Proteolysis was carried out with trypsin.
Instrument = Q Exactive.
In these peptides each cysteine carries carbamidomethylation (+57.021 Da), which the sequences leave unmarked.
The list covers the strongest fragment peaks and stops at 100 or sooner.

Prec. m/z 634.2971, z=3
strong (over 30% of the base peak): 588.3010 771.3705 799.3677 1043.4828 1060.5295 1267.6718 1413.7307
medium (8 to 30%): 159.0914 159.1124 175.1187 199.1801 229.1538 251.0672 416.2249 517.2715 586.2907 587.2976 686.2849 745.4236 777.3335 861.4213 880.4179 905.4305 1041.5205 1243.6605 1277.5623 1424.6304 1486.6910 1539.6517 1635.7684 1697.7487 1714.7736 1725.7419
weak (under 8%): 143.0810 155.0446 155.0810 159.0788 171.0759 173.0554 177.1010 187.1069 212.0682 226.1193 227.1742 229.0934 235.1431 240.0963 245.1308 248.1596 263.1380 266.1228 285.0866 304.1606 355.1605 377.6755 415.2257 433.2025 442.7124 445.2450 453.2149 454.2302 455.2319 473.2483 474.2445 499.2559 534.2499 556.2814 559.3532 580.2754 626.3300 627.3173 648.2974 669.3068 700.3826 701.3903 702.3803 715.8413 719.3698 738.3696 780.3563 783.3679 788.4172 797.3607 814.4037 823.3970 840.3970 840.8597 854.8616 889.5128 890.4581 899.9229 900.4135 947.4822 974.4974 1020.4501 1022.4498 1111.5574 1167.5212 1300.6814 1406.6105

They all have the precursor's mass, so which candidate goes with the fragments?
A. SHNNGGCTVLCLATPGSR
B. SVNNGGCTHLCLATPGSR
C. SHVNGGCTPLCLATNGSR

SVNNGGCTHLCLATPGSR, candidate B. Matched ions (b and y): 7 for A, 12 for B and 1 for C.

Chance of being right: 99%
Peaks accounted for: y6 at 588.3010, y16 at 1714.7736, a2 at 159.1124, y14 at 1486.6910, y4 at 416.2249, y8 at 861.4213, y1 at 175.1187, y16-NH3 at 1697.7487, y5 at 517.2715, b2 at 187.1069, y9 at 974.4974, y10 at 1111.5574, b10-H2O at 1022.4498, y7 at 701.3903, y15^3 at 534.2499, y5-H2O at 499.2559, y10^2 at 556.2814, internal-NGG at 229.0934